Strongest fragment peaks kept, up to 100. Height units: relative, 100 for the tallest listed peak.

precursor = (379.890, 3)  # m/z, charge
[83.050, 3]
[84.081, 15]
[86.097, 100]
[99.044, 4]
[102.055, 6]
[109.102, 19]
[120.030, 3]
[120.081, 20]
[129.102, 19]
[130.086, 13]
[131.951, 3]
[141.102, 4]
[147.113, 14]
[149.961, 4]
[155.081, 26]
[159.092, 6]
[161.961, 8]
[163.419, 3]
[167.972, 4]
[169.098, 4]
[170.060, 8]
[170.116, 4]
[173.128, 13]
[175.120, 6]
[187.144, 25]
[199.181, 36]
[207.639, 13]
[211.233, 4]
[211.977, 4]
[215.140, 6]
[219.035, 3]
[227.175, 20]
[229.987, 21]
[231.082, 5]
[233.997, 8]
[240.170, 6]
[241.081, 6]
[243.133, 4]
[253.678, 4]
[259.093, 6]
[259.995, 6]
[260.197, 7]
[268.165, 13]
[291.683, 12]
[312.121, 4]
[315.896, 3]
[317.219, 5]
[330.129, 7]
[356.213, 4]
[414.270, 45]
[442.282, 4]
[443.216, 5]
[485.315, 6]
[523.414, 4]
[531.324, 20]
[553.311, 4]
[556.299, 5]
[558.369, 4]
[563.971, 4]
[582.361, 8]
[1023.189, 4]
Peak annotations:
147.113: y1 +K
260.197: y2 +I
317.219: y3 +G
414.270: y4 +P
207.639: y4^2+
485.315: y5 +A
582.361: y6 +P
291.683: y6^2+
227.175: b2 +II
356.213: b3 +E
556.299: b5 +EA
129.102: y1-18
130.086: y1-17
199.181: a2
141.102: internal-AP-28
155.081: internal-PG
169.098: internal-AP
215.140: internal-IE-28
241.081: internal-EE-18
243.133: internal-IE
259.093: internal-EE
268.165: internal-PGI
312.121: internal-EEA-18
330.129: internal-EEA
443.216: internal-IEEA
84.081: imm(K-17)
86.097: imm(L/I)
102.055: imm(E)
Call: IIEEAPAPGIK 99%
Elemental formula: C52H88N12O16
Theoretical neutral mass: 1136.6441 Da
Explained intensity: 63%
Precursor neutral mass: 1136.648 Da

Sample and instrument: Organism: Homo sapiens. The proteins had been digested by trypsin. MS2 fragmentation method: HCD.